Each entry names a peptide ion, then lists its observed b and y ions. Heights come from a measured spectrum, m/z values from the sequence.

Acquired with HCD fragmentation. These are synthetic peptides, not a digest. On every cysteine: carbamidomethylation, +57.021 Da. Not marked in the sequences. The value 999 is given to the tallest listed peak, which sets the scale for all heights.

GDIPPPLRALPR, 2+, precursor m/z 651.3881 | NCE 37
173.056   30 b2
175.119   180 y1
272.172   70 y2
286.140   90 b3
383.193   40 b4
385.256   30 y3
411.769   20 y7++
456.293   50 y4
460.295   160 y8++
508.822   989 y9++
565.364   999 y10++
822.531   50 y7
846.483   10 b8
917.520   20 b9
919.584   200 y8
1016.636   120 y9
1030.604   20 b10

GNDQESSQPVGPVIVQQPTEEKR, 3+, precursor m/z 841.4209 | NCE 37
172.072   340 b2
175.119   380 y1
287.099   400 b3
303.214   440 y2
380.203   100 y6++
415.157   130 b4
432.257   210 y3
508.262   20 y8++
544.200   100 b5
557.796   40 y9++
561.299   140 y4
614.338   50 y10++
631.232   20 b6
662.347   60 y5
712.399   80 y12++
718.264   20 b7
740.910   140 y13++
759.400   999 y6
838.970   220 y15++
846.322   40 b8
887.458   280 y7
1015.517   490 y8
1042.444   10 b10
1054.553   10 y19++
1099.465   10 b11
1114.585   549 y9
1227.669   270 y10
1295.586   10 b13
1326.738   40 y11
1423.790   150 y12
1480.812   250 y13
1579.880   40 y14
1676.933   80 y15

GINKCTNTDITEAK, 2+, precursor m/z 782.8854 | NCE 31
147.113   220 y1
171.113   260 b2
218.150   559 y2
285.156   220 b3
347.193   170 y3
413.251   140 b4
448.240   490 y4
502.727   70 b9++
559.269   20 b10++
561.324   330 y5
573.281   250 b5
576.764   10 y10++
609.793   70 b11++
640.811   430 y11++
674.329   110 b6
676.351   150 y6
697.833   649 y12++
709.833   20 b13++
754.375   40 y13++
777.399   140 y7
788.372   50 b7
889.420   40 b8
891.442   220 y8
992.490   579 y9
1004.447   210 b9
1117.531   100 b10
1152.520   999 y10
1218.578   50 b11
1280.615   150 y11
1347.621   90 b12
1394.658   90 y12
1418.658   50 b13

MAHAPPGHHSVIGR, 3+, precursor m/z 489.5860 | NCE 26
175.119   20 y1
203.085   10 b2
334.696   190 y6++
340.144   250 b3
345.224   20 y3
400.187   20 b8++
403.225   10 y7++
411.181   160 b4
444.293   50 y4
468.716   60 b9++
480.262   120 y9++
508.234   20 b5
512.232   20 b10++
528.789   999 y10++
531.325   250 y5
564.307   370 y11++
605.286   20 b6
632.837   50 y12++
662.308   20 b7
668.384   100 y6
799.367   110 b8
862.464   10 y8
959.517   60 y9